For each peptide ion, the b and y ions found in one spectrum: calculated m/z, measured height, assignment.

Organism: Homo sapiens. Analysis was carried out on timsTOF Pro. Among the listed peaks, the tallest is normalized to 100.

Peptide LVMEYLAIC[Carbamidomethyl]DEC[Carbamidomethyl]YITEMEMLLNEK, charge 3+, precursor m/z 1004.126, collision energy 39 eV
	344.200(100) [b3]
	390.198(64) [y3]
	473.243(47) [b4]
	503.282(54) [y4]
	616.366(6) [y5]
	619.294(52) [y10 2+]
	636.306(32) [b5]
	675.836(49) [y11 2+]
	747.407(42) [y6]
	749.390(56) [b6]
	820.427(42) [b7]
	876.450(23) [y7]
	933.511(44) [b8]
	1007.490(28) [y8]
	1039.433(10) [y16 2+]
	1136.533(23) [y9]
	1237.580(35) [y10]
	1350.664(14) [y11]

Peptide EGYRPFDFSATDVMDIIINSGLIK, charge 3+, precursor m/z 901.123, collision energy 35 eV
	506.236(73) [b4]
	517.334(27) [y5]
	585.764(84) [b10 2+]
	631.377(79) [y6]
	693.802(59) [b12 2+]
	743.336(100) [b13 2+]
	744.461(55) [y7]
	750.357(49) [b6]
	808.856(8) [b14 2+]
	857.545(71) [y8]
	866.370(98) [b15 2+]
	922.912(70) [b16 2+]
	970.630(47) [y9]
	1012.452(37) [b8]
	1085.656(56) [y10]
	1099.484(19) [b9]
	1136.533(39) [b20 2+]
	1170.521(70) [b10]
	1216.697(18) [y11]
	1271.569(25) [b11]

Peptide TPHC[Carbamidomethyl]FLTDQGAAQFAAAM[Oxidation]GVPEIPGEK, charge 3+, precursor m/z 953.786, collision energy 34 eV
	430.230(72) [y4]
	543.314(92) [y5]
	769.409(100) [y7]
	925.499(31) [y9]
	967.930(73) [b18 2+]
	1045.975(54) [b20 2+]
	1072.534(48) [y10]

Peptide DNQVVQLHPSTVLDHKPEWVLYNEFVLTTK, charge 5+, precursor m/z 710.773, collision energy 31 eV
	230.077(38) [b2]
	248.160(28) [y2]
	349.208(73) [y3]
	358.136(63) [b3]
	457.204(18) [b4]
	462.292(50) [y4]
	476.261(44) [y8 2+]
	516.267(47) [b9 2+]
	556.273(4) [b5]
	561.361(79) [y5]
	610.307(68) [b11 2+]
	659.841(59) [b12 2+]
	684.331(41) [b6]
	708.429(44) [y6]
	837.472(48) [y7]
	934.004(23) [y15 2+]
	934.474(100) [b8]
	951.515(95) [y8]
	1002.533(11) [y16 2+]
	1019.521(31) [b18 2+]
	1114.578(35) [y9]
	1116.589(21) [y18 2+]
	1118.559(9) [b10]
	1227.662(30) [y10]